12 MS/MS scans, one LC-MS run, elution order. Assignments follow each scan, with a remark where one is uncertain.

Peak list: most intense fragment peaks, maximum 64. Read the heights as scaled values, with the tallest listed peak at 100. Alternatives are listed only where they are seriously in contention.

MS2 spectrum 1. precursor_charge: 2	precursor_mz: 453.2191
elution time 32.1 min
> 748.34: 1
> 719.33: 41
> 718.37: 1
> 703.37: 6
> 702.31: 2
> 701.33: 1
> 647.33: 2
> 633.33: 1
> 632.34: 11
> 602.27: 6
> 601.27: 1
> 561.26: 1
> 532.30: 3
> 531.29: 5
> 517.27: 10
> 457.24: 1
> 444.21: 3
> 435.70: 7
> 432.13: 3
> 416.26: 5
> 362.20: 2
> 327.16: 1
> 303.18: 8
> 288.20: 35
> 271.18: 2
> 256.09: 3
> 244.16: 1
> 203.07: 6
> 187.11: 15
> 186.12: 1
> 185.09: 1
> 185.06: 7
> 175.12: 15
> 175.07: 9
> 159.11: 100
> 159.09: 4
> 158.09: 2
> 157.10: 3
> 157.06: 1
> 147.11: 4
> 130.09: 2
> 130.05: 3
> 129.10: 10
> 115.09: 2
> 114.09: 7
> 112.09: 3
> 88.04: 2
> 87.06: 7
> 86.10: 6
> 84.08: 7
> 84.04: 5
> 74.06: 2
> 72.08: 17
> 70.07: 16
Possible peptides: {"DSATN[Deamidated]QIR": 0.95}
Modifications: deamidation on N5
Chemical formula: C35H60N12O16
Precursor neutral mass: 904.424 Da
Marked peaks: immonium T 74.06 | immonium Q-NH3 84.04 | immonium L/I 86.10 | a1 88.04 | immonium R-NH3 112.09 | y1-NH3 158.09 | a2 175.07 | y1 175.12 | b2-H2O 185.06 | b2 203.07 | b3-H2O 256.09 | y2-NH3 271.18 | y2 288.20 | y3 416.26 | p-H2O++ 444.21 | y4 531.29 | y5 632.34 | y6 703.37

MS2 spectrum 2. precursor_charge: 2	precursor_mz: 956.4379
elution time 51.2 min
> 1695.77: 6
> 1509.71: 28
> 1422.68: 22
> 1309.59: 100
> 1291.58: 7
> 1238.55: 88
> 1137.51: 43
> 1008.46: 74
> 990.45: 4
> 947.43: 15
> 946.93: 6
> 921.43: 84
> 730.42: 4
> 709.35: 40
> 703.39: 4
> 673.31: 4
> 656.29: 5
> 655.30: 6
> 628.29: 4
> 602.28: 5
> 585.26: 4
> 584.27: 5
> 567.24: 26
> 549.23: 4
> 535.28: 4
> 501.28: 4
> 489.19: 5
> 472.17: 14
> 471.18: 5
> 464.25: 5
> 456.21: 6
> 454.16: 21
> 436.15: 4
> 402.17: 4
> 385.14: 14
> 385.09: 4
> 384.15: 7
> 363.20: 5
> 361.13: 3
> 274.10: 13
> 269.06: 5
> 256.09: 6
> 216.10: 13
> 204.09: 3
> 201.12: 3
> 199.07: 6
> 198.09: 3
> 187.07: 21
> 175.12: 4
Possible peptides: {"QSGESLATESPDSSATSTR picked at isotope +1": 0.99}
Modifications: none
Chemical formula: C74H123N23O36
Precursor neutral mass: 1910.861 Da (M+1 peak)
Marked peaks: y1 175.12 | GE internal 187.07 | b2-H2O 198.09 | b2-NH3 199.07 | SL internal 201.12 | b2 216.10 | b3-NH3 256.09 | SGE internal 274.10 | SGES internal 361.13 | y3 363.20 | b4-H2O 384.15 | b4-NH3 385.14 | b4 402.17 | y4 464.25 | b5-H2O 471.18 | b5-NH3 472.17 | b5 489.19 | y5 535.28 | b6-H2O 584.27 | b6-NH3 585.26 | b6 602.28 | y13++ 655.30 | b7-NH3 656.29 | b7 673.31 | y7 709.35 | y9 921.43 | p-H2O++ 946.93 | p-NH3++ 947.43 | b10 990.45 | y10 1008.46 | y11 1137.51 | y12 1238.55 | y13-H2O 1291.58 | y13 1309.59 | y14 1422.68 | y15 1509.71 | y17 1695.77

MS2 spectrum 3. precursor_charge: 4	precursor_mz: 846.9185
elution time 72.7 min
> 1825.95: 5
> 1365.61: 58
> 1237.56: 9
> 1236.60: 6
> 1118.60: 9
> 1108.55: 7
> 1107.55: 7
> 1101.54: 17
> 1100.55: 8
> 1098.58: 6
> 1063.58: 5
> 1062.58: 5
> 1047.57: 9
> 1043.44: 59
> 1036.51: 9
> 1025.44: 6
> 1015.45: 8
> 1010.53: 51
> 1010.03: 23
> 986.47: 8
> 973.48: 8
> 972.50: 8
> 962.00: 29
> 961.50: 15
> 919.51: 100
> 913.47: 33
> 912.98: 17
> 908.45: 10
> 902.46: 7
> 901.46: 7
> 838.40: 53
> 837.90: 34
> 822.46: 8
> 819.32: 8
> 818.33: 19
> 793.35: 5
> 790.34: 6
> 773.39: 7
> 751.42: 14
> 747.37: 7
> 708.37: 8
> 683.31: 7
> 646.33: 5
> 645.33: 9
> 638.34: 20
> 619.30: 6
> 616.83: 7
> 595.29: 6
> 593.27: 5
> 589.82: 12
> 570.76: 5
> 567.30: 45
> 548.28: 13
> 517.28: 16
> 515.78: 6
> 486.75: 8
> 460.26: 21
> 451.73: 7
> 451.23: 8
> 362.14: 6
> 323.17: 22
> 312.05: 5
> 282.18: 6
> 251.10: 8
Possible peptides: {"YSEATEHPGAPPQPPPPQQQQAQPALAPHSAR picked at isotope +1": 0.40, "YSEATEHPGAPPQPPPPQQ[Deamidated]QQAQPALAPHSAR": 0.10, "YSEATEHPGAPPQPPPPQQQ[Deamidated]QAQPALAPHSAR": 0.10, "YSEATEHPGAPPQPPPPQQQQ[Deamidated]AQPALAPHSAR": 0.10}
Precursor neutral mass: 3383.645 Da (M+1 peak)
Marked peaks for the first candidate: b2 251.10 | PAL internal 282.18 | PPQ internal 323.17 | b3-H2O 362.14 | y9++ 460.26 | y10-NH3++ 515.78 | PPQPP internal 517.28 | PPPQQ internal 548.28 | y5 567.30 | b11++ 570.76 | y6 638.34 | PPPPQQ internal 645.33 | b13++ 683.31 | y7 751.42 | b7 818.33 | y8 822.46 | y17++ 912.98 | y17++ 13C 913.47 | y9 919.51 | y18++ 961.50 | y18++ 13C 962.00 | y19++ 1010.03 | y19++ 13C 1010.53 | a10 1015.45 | b10-H2O 1025.44 | b10 1043.44 | y10 1047.57 | y11 1118.60 | b12 1237.56 | b13 1365.61

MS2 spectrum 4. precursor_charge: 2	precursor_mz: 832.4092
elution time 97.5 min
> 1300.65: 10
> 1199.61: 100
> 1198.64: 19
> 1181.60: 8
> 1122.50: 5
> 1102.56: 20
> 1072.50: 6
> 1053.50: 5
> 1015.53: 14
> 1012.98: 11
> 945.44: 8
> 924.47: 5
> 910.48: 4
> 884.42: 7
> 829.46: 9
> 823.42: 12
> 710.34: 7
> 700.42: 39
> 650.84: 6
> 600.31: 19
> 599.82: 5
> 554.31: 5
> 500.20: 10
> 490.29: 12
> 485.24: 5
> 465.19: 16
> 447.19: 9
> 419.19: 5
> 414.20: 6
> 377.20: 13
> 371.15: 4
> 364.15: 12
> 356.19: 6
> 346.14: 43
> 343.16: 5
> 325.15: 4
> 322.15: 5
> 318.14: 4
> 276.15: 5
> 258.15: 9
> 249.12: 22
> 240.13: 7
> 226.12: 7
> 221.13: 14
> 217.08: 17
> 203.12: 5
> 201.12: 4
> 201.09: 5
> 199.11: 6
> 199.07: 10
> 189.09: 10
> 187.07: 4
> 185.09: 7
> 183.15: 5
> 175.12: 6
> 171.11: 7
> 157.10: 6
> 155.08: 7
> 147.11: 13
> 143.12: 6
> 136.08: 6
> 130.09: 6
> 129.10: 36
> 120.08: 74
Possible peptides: {"DTFTPSGQ[Deamidated]EPILTEK": 0.98}
Modifications: deamidation on Q8
Chemical formula: C73H114N16O28
Precursor neutral mass: 1662.804 Da
Marked peaks: immonium F 120.08 | y1-H2O 129.10 | y1-NH3 130.09 | y1 147.11 | PS-CO internal 157.10 | TP-CO internal 171.11 | PS internal 185.09 | GQ[Deamidated] internal 187.07 | a2 189.09 | b2-H2O 199.07 | TP internal 199.11 | b2 217.08 | TF-CO internal 221.13 | TF internal 249.12 | y2-H2O 258.15 | y2 276.15 | TPSG internal 343.16 | b3-H2O 346.14 | b3 364.15 | PSGQ[Deamidated] internal 371.15 | y3 377.20 | b4-H2O 447.19 | b4 465.19 | y4 490.29 | PSGQ[Deamidated]E internal 500.20 | PILTE internal 554.31 | y11++ 600.31 | y12++ 650.84 | y6 700.42 | y7 829.46 | y9 1015.53 | y10 1102.56 | y11-H2O 1181.60 | y11 1199.61 | y12 1300.65

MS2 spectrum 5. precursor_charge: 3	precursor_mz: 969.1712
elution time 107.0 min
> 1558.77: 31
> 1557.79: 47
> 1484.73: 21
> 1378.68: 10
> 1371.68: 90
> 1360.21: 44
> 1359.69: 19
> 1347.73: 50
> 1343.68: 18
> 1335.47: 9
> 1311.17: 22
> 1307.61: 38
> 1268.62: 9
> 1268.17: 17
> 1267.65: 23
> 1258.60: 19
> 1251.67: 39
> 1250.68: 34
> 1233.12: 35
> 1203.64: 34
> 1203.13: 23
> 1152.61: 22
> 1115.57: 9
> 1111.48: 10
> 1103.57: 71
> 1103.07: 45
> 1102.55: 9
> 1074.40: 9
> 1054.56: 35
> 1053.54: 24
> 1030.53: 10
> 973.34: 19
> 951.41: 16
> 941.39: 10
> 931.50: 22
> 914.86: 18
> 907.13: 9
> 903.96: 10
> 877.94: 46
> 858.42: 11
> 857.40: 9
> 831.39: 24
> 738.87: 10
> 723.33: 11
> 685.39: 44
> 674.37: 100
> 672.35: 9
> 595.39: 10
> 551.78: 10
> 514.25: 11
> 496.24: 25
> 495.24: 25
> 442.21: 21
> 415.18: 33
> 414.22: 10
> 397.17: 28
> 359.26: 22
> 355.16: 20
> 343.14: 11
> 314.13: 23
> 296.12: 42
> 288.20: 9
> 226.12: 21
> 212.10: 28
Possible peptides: {"SVPSETVVEDSRTGLPPVTDENHVIVK picked at isotope +1": 0.99}
Modifications: none
Chemical formula: C125H206N34O45
Precursor neutral mass: 2904.492 Da (M+1 peak)
Marked peaks: PSE-H2O internal 296.12 | PSE internal 314.13 | y3 359.26 | PSET internal 415.18 | PSETV internal 514.25 | y5 595.39 | y12++ 674.37 | y17++ 931.50 | y19++ 1053.54 | y9 1054.56 | y20++ 1103.07 | y20++ 13C 1103.57 | y21++ 1152.61 | y22++ 1203.13 | y11 1250.68 | y11 13C 1251.67 | y23++ 1267.65 | b12-H2O 1268.62 | y24++ 1311.17 | y12 1347.73 | y25++ 1359.69 | b15 1557.79

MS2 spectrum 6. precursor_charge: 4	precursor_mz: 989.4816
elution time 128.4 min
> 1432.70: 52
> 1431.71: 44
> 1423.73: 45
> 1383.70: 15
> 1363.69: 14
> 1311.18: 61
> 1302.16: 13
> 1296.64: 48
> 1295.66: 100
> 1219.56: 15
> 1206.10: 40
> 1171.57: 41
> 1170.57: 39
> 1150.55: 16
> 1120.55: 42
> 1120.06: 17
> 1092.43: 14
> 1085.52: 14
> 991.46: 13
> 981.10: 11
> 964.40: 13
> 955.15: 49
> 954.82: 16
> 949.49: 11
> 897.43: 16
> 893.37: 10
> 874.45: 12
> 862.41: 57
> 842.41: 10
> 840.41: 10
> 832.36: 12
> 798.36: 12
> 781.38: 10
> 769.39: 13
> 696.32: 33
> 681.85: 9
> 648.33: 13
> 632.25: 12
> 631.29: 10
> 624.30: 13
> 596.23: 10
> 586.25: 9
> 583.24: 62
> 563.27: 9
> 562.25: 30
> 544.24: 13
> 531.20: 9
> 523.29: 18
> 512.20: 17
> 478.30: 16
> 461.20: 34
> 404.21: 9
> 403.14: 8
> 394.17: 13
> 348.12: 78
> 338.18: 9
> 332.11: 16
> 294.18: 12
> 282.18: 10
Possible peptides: {"SEMLTSEDAQPGSPLATGTDQVSLDKPLSSAAHLDDAAK picked at isotope +1": 0.90}
Modifications: none
Chemical formula: C165H269N45O65S
Precursor neutral mass: 3953.897 Da (M+1 peak)
Marked peaks: PLA internal 282.18 | SED internal 332.11 | b3 348.12 | SEDA internal 403.14 | y4 404.21 | b4 461.20 | PGSPLA internal 523.29 | b5-H2O 544.24 | b5 562.25 | b6-H2O 631.29 | y13++ 648.33 | y7 769.39 | y8 840.41 | y26+++ 874.45 | b8 893.37 | y29+++ 954.82 | y29+++ 13C 955.15 | b9 964.40 | y11 1085.52 | b10 1092.43 | y22++ 1120.06 | y22++ 13C 1120.55 | y23++ 1170.57 | y24++ 1206.10 | y13 1295.66 | y26-H2O++ 1302.16 | y26++ 1311.18 | y14 1423.73 | y29++ 1431.71

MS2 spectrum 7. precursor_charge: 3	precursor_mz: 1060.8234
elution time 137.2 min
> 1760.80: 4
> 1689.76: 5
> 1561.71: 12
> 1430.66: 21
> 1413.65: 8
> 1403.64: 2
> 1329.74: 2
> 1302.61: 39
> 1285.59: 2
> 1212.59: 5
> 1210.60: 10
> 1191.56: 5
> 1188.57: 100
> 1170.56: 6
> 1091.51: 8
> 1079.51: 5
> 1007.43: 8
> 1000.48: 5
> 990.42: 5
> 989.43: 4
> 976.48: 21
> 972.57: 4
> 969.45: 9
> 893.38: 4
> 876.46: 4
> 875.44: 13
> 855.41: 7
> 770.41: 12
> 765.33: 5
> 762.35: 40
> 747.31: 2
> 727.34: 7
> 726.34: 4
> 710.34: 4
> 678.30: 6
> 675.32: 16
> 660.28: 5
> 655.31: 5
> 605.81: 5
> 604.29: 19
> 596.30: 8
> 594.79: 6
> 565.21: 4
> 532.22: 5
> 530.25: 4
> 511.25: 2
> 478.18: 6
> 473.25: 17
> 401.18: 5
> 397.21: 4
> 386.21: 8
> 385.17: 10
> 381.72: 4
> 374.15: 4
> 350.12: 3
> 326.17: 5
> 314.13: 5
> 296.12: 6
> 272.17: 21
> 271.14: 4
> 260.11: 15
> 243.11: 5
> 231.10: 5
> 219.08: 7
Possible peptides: {"SMMQSLSQNP[Oxidation]DLAAQMQNPDTLSAMSNPR picked at isotope +1": 0.90}
Modifications: oxidation on P10
Chemical formula: C127H211N39O48S4
Precursor neutral mass: 3179.448 Da (M+1 peak)
Marked peaks: b2 219.08 | QN internal 243.11 | MQ internal 260.11 | AAQ internal 271.14 | y2 272.17 | PDT-H2O internal 296.12 | PDT internal 314.13 | b3 350.12 | MQN internal 374.15 | y3 386.21 | y4 473.25 | b4 478.18 | b5 565.21 | y11++ 594.79 | y5 604.29 | b6-H2O 660.28 | y6 675.32 | b6 678.30 | b7-H2O 747.31 | y7 762.35 | b7 765.33 | y8 875.44 | b8 893.38 | y9 976.48 | b9 1007.43 | y10 1091.51 | y11-H2O 1170.56 | y11 1188.57 | y12-NH3 1285.59 | y12 1302.61 | y13-NH3 1413.65 | y13 1430.66 | y14 1561.71 | y15 1689.76 | y16 1760.80

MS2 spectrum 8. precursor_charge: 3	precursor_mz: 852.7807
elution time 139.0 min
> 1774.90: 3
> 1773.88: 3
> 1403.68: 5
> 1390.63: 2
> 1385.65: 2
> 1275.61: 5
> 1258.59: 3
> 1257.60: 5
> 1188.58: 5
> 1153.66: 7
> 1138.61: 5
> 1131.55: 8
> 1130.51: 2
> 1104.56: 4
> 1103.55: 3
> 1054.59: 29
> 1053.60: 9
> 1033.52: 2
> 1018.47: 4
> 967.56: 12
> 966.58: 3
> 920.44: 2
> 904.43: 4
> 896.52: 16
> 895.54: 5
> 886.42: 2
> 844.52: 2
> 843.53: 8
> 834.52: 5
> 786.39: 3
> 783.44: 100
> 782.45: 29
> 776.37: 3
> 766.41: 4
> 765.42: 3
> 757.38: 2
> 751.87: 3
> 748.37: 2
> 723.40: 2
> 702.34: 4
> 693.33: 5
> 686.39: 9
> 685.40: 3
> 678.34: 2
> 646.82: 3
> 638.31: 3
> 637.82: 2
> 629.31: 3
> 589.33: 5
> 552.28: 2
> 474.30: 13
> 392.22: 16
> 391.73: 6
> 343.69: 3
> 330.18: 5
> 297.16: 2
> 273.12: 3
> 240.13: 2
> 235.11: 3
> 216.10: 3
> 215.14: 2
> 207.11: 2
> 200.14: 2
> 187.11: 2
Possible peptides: {"FSLYQHQGGLGSQVSALPPN[Deamidated]SLVR": 0.90}
Modifications: deamidation on N20
Chemical formula: C114H178N32O35
Precursor neutral mass: 2555.320 Da
Marked peaks: VS internal 187.11 | a2 207.11 | SQ internal 216.10 | b2 235.11 | GSQ internal 273.12 | b3-H2O 330.18 | y6++ 343.69 | y7++ 392.22 | y4 474.30 | y5 589.33 | b12-H2O++ 629.31 | b12++ 638.31 | y6 686.39 | b13-H2O++ 693.33 | b13++ 702.34 | b14++ 751.87 | y7-H2O 765.42 | y7-NH3 766.41 | b6 776.37 | y7 783.44 | b15-H2O++ 786.39 | b7-H2O 886.42 | y8 896.52 | b7 904.43 | y9 967.56 | b9 1018.47 | y10 1054.59 | b10 1131.55 | y11 1153.66 | b11 1188.58 | b12-H2O 1257.60 | b12-NH3 1258.59 | b12 1275.61 | b13-H2O 1385.65 | b13 1403.68 | b17 1773.88 | b17 13C 1774.90

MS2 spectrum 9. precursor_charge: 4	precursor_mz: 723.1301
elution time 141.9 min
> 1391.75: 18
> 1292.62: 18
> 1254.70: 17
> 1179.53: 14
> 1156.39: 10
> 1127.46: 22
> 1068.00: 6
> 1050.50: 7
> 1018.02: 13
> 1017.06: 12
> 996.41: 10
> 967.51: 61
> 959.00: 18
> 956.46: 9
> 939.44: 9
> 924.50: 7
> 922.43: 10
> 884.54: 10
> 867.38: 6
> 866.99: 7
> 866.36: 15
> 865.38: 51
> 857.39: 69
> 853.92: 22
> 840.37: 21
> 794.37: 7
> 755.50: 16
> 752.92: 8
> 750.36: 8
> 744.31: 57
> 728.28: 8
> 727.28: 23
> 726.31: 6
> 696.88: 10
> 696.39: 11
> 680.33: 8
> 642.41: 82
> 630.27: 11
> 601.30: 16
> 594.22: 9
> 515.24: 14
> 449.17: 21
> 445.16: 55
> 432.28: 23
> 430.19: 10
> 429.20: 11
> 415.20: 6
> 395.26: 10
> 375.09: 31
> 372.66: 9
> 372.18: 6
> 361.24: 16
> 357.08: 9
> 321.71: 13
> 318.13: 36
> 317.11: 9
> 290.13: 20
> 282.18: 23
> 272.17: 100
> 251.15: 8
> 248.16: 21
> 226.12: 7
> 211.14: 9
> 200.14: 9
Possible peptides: {"NKEEENLVSN[Deamidated]NILHNQQELPIALTK": 0.50, "NKEEENLVSNN[Deamidated]ILHNQQELPIALTK": 0.45}
Localization is not certain.
Precursor neutral mass: 2888.491 Da
Marked peaks for the first candidate: LP internal 211.14 | b2-NH3 226.12 | y2 248.16 | LH internal 251.15 | PIA internal 282.18 | SN[Deamidated]N internal 317.11 | y6++ 321.71 | y3 361.24 | b3 372.18 | b6++ 372.66 | LPIA internal 395.26 | b7++ 429.20 | SN[Deamidated]NI internal 430.19 | y4 432.28 | b5 630.27 | y6 642.41 | y12++ 696.39 | b6-H2O 726.31 | b6-NH3 727.28 | b6 744.31 | y13++ 752.92 | y7 755.50 | b7-NH3 840.37 | b7 857.39 | y8 884.54 | b16++ 939.44 | b8 956.46 | y17-NH3++ 959.00 | y17++ 967.51 | y18++ 1017.06 | b18++ 1068.00 | y11 1254.70 | y12 1391.75

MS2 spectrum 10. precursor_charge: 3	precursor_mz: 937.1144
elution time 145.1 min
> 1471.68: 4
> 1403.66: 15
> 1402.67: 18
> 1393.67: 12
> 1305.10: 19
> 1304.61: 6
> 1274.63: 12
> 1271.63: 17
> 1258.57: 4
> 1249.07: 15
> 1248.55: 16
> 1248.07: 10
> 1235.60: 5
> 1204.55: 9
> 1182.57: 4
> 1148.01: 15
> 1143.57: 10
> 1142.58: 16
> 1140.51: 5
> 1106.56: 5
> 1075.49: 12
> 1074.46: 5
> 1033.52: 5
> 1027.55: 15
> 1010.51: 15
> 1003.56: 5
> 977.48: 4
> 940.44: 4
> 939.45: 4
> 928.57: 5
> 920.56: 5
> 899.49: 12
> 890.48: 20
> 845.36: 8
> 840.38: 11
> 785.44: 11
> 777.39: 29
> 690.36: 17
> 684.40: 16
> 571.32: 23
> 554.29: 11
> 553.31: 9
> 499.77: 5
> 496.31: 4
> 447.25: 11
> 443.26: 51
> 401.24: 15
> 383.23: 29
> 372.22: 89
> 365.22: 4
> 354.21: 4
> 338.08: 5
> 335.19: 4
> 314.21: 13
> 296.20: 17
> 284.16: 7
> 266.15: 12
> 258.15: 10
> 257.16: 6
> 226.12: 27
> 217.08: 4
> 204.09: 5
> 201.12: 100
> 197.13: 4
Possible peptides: {"TVLSLFDEEEDKMEDQNTIQAPQK picked at isotope +1": 0.99}
Modifications: none
Chemical formula: C119H190N30O46S
Precursor neutral mass: 2808.321 Da (M+1 peak)
Marked peaks: b2 201.12 | PQ internal 226.12 | y2-H2O 257.16 | y2-NH3 258.15 | b3-H2O 296.20 | b3 314.21 | y3-H2O 354.21 | y3 372.22 | b4-H2O 383.23 | b4 401.24 | y4 443.26 | b5-H2O 496.31 | y5-NH3 554.29 | y5 571.32 | y6 684.40 | y7 785.44 | y8 899.49 | y9 1027.55 | y10 1142.58 | y19++ 1148.01 | y20++ 1204.55 | y21++ 1248.07 | b22-H2O++ 1258.57 | y11 1271.63 | y22++ 1304.61 | y22++ 13C 1305.10 | y12 1402.67

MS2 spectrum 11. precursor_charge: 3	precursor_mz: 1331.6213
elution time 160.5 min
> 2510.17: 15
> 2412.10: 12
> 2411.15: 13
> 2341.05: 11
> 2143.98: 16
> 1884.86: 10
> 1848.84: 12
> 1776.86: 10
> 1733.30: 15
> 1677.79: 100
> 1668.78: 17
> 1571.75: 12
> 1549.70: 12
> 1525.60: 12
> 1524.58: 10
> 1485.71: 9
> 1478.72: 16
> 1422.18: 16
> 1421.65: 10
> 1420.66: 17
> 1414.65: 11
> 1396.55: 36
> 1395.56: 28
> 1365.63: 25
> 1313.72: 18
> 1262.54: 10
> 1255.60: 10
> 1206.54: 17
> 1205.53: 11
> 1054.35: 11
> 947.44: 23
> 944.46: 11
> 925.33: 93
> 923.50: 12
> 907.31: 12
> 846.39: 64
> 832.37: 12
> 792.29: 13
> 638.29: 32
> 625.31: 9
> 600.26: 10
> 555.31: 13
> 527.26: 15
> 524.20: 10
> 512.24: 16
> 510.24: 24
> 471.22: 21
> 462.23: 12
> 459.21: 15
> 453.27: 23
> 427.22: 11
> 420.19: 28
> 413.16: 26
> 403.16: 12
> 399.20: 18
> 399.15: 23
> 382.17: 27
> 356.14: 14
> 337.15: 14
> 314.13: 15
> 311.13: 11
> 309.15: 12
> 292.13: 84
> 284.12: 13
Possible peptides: {"AFYQQPDADIIGYVASEEAFVKESKEETPGTEWEK picked at isotope +1": 0.98}
Modifications: none
Chemical formula: C180H263N41O62
Precursor neutral mass: 3991.842 Da (M+1 peak)
Marked peaks: PDA internal 284.12 | b3 382.17 | PDAD internal 399.15 | YQQ internal 420.19 | y3 462.23 | b4 510.24 | PDADI internal 512.24 | PDADII internal 625.31 | b5 638.29 | b7-H2O 832.37 | y7 846.39 | y8 947.44 | y10 1205.53 | y10 13C 1206.54 | y22++ 1255.60 | y24++ 1365.63 | y12 1420.66 | y25++ 1422.18 | y26++ 1478.72 | y13 1549.70 | y28++ 1571.75 | y30-H2O++ 1668.78 | y14 1677.79 | y31-NH3++ 1733.30 | y15 1776.86 | y21 2411.15 | y22 2510.17

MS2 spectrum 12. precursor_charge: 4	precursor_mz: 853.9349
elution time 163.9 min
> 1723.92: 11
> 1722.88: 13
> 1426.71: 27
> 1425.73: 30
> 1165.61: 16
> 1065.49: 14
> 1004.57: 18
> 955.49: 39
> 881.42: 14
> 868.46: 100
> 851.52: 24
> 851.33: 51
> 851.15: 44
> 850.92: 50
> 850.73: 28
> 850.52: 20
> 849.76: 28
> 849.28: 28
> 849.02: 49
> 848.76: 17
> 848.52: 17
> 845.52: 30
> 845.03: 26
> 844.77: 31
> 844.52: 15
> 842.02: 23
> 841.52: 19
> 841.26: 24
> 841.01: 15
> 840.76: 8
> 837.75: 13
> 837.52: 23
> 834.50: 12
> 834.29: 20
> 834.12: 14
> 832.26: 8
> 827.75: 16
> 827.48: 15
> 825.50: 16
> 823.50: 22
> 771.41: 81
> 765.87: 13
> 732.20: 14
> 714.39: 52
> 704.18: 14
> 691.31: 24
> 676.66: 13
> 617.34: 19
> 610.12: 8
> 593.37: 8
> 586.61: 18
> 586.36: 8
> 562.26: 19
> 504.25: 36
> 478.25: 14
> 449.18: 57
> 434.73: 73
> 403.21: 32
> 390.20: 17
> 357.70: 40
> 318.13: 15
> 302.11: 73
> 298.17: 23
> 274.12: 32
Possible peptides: {"DWFIEMPTEAKKDEWGLVAPISPGPLTPMR picked at isotope +1": 0.90}
Modifications: none
Chemical formula: C157H239N37O44S2
Precursor neutral mass: 3411.710 Da (M+1 peak)
Marked peaks: a2 274.12 | PIS internal 298.17 | b2 302.11 | y6++ 357.70 | FIE internal 390.20 | y3 403.21 | y8++ 434.73 | b3 449.18 | y9++ 478.25 | y4 504.25 | b4 562.26 | y5 617.34 | b5 691.31 | y6 714.39 | y7 771.41 | y8 868.46 | y9 955.49

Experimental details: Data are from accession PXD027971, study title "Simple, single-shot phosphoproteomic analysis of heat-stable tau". The study covers Macaca mulatta and Rattus norvegicus. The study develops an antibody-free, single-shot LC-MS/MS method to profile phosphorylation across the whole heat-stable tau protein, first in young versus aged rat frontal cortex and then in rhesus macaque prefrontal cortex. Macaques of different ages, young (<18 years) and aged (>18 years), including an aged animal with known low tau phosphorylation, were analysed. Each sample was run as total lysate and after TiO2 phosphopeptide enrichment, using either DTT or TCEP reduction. Sample details: material: dorsolateral prefrontal cortex; time: 25.3 years of age; age group: aged; extract: heat-stable fraction, total lysate (unenriched). Proteins were digested with trypsin. Spectra were acquired on Q Exactive.